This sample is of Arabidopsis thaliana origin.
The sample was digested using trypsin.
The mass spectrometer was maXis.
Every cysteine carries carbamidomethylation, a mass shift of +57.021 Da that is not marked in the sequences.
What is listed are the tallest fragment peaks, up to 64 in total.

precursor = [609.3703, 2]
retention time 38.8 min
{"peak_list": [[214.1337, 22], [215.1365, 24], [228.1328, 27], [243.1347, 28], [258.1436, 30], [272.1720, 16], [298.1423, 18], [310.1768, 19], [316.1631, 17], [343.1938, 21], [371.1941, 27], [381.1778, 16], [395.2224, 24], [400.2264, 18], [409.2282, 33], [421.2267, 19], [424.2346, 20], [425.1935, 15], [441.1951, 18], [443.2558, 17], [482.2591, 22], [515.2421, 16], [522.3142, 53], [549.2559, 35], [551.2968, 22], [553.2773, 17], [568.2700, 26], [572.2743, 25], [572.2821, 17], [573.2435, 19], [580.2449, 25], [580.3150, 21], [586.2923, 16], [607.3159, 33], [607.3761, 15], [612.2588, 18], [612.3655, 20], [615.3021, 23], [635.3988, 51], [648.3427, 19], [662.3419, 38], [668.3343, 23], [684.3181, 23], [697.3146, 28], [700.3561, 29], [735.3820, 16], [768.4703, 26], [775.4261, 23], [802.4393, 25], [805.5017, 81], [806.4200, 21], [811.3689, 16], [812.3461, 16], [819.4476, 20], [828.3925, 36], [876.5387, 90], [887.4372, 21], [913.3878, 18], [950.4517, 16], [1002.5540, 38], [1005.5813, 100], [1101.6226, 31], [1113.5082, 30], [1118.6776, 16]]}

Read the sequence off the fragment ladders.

Since the precursor at m/z 609.3703 has charge 2+, its neutral mass is 1216.726 Da.

y ladder from the C-terminus, baseline water + proton = 19.018:
y2 272.1720: +253.1542 = a gap that may be P + R (this step gives no order)
y3 409.2282: +137.0562 = H
y4 522.3142: +113.0860 = L/I
y5 635.3988: +113.0846 = L/I
y7 805.5017: +170.1029 = a gap that may be A + V, or G + L/I (this step gives no order)
y8 876.5387: +71.0370 = A
y9 1005.5813: +129.0426 = E
y10 1118.6776: +113.0963 = L/I
From the last y ion to the whole peptide (MH+): 99.06 = V

Partial sequence: VLEA<gap 170.1029>LLH<gap 253.1542>. Each L may be isoleucine.

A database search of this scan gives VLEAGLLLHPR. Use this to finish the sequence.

GL weighs 170.106, for the gap of 170.1029.
PR weighs 253.154, for the gap of 253.1542.
The peptide's calculated mass is 1216.729 Da.

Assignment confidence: 99%
Peak annotations: 1005.5813 (y9); 876.5387 (y8); 805.5017 (y7); 522.3142 (y4); 635.3988 (y5); 409.2282 (y3); 371.1941 (internal-LEAG); 272.1720 (y2); 1118.6776 (y10)